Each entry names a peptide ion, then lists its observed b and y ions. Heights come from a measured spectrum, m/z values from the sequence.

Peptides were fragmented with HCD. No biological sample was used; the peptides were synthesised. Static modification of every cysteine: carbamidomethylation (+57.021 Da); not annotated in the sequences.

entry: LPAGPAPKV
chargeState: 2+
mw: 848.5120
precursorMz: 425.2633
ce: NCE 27
MZ	Height	assignment
118.086	2	y1
211.144	8	b2
246.181	2	y2
256.166	1	y5^2
282.181	3	b3
339.203	3	b4
343.234	10	y3
366.724	1	b8^2
368.721	100	y8^2
507.293	10	b6
511.324	6	y5
568.345	14	y6
604.345	2	b7
639.382	30	y7
732.440	2	b8
736.435	22	y8
//

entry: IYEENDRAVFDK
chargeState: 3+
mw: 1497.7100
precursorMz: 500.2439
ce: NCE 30
MZ	Height	assignment
147.113	16	y1
262.140	15	y2
277.155	6	b2
368.211	1	y6^2
409.208	14	y3
482.746	5	y8^2
508.277	2	y4
547.267	17	y9^2
579.314	2	y5
611.789	74	y10^2
693.320	100	y11^2
735.415	4	y6
850.442	1	y7
964.485	4	y8
1093.527	6	y9
1222.570	2	y10
//

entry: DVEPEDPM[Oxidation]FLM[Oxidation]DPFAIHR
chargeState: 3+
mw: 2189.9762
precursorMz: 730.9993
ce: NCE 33
MZ	Height	assignment
156.593	1	y2^2
175.119	23	y1
215.103	49	b2
312.178	21	y2
322.187	3	y5^2
344.145	7	b3
370.714	15	y6^2
425.262	13	y3
441.198	6	b4
496.299	17	y4
631.821	2	y10^2
643.367	8	y5
705.339	5	y11^2
740.420	100	y6
753.865	24	y12^2
855.447	22	y7
924.426	10	y15^2
1002.483	22	y8
1115.567	13	y9
1262.635	11	y10
1506.723	2	y12
//

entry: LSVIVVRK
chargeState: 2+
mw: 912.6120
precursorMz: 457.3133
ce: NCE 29
MZ	Height	assignment
147.113	15	y1
201.123	39	b2
251.179	1	y4^2
300.192	14	b3
303.214	6	y2
307.721	10	y5^2
357.255	25	y6^2
400.771	23	y7^2
402.282	24	y3
413.276	3	b4
501.351	82	y4
614.435	100	y5
713.503	51	y6
800.535	46	y7
//

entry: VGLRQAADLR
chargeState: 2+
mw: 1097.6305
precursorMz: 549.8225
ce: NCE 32
MZ	Height	assignment
175.119	9	y1
288.203	100	y2
406.225	1	b8^2
426.282	2	b4
545.304	2	y5
673.363	3	y6
696.415	1	b7
811.442	77	b8
924.526	2	b9
//

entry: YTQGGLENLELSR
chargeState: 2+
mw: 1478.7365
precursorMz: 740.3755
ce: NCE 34
MZ	Height	assignment
175.119	15	y1
262.151	13	y2
265.118	9	b2
375.235	19	y3
393.177	1	b3
450.198	2	b4
504.278	18	y4
507.220	2	b5
617.362	12	y5
731.405	31	y6
860.447	40	y7
973.531	13	y8
1030.553	32	y9
1087.574	100	y10
1105.516	1	b10
1215.633	29	y11
1316.680	6	y12
//

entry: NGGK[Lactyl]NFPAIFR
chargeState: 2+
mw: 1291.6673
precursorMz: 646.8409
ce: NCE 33
MZ	Height	assignment
172.072	1	b2
175.119	21	y1
229.093	3	b3
322.187	22	y2
429.209	1	b4
435.271	5	y3
506.309	9	y4
532.798	1	y8^2
603.361	100	y5
750.430	41	y6
864.473	75	y7
1064.589	5	y8
1121.610	2	y9
1178.632	5	y10
//